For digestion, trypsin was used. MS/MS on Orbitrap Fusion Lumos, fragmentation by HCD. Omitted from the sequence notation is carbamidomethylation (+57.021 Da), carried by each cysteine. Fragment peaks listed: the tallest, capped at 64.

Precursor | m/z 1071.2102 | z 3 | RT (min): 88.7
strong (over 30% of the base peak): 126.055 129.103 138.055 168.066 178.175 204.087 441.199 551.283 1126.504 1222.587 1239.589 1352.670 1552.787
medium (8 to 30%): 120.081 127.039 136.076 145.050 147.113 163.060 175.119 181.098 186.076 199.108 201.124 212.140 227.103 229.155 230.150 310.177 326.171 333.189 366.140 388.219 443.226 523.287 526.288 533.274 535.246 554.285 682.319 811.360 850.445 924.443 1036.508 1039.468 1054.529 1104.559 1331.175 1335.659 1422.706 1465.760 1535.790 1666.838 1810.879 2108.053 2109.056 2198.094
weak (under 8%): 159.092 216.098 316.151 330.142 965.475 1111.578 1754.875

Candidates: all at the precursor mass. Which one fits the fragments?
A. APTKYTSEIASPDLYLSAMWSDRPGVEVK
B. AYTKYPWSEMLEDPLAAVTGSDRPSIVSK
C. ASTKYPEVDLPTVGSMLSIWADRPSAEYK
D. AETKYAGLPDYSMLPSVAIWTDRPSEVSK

ASTKYPEVDLPTVGSMLSIWADRPSAEYK, labeled C. Count the b and y ions that match: 1 for A, 3 for B, 16 for C and 1 for D.

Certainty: secure
Peak assignments: y1+ 147.113, y2+ 310.177, y7+ 850.445, y8+ 965.475, y9+ 1036.508, y10+ 1222.587, y12+ 1422.706, y13+ 1535.790, y14+ 1666.838, y16+ 1810.879, y19+ 2108.053, y19++ 1054.529, y24++ 1331.175, b4+ 388.219, b5+ 551.283, b10+ 1104.559, y1-H2O+ 129.103, b5-H2O+ 533.274, a5+ 523.287, int PEV 326.171, int PEVD 441.199, int PEVDL 554.285, immonium Y 136.076, immonium W 159.092, y19+ isotope 2109.056